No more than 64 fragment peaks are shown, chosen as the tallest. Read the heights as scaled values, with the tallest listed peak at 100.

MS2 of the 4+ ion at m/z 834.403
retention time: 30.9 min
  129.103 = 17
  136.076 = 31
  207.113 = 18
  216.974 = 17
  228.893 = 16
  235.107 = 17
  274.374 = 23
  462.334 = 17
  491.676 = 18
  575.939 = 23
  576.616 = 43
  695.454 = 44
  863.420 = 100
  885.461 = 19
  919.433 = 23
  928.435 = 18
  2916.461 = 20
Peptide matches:
1. YAEEALKYNLDGLEPMEDYEEHPPKVVR | 60%
Measured neutral mass: 3333.583 Da
Peak assignments:
y(14) 2+	863.42
y(6)	695.45
imm Y	136.08
b(16) 2+	919.43
a(2)	207.11
b(2)	235.11

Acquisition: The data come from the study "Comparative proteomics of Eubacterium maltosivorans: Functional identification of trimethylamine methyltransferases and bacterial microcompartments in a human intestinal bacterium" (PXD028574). The sample under study is from Eubacterium maltosivorans. Protein cleavage by trypsin. Instrument used: Orbitrap Exploris 480. Fragmentation used: HCD.